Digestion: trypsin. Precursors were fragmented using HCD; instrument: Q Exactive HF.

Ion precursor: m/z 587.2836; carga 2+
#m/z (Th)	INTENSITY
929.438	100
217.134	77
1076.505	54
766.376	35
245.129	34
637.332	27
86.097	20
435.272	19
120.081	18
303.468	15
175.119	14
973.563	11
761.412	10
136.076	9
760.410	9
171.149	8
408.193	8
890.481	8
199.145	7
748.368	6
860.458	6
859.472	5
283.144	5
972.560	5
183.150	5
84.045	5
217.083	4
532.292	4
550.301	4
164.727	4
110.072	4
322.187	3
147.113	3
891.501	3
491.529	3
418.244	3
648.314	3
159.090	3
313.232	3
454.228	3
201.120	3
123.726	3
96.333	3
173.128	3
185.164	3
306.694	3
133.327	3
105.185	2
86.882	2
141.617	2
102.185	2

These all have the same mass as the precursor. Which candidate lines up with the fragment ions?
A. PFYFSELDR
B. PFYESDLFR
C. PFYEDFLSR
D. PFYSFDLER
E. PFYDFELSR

The peptide is PFYESDLFR (B). The b and y ion matches total 6 for A, 10 for B, 7 for C, 6 for D and 6 for E.

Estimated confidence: very strong
Fragment matches:
84.045 Imm-E-18
86.097 Imm-L/I
120.081 Imm-F
136.076 Imm-Y
175.119 y1
217.083 ES internal
217.134 a2
245.129 b2
322.187 y2
408.193 b3
418.244 y3-17
435.272 y3
532.292 y4-18
550.301 y4
637.332 y5
748.368 y6-18
766.376 y6
929.438 y7
1076.505 y8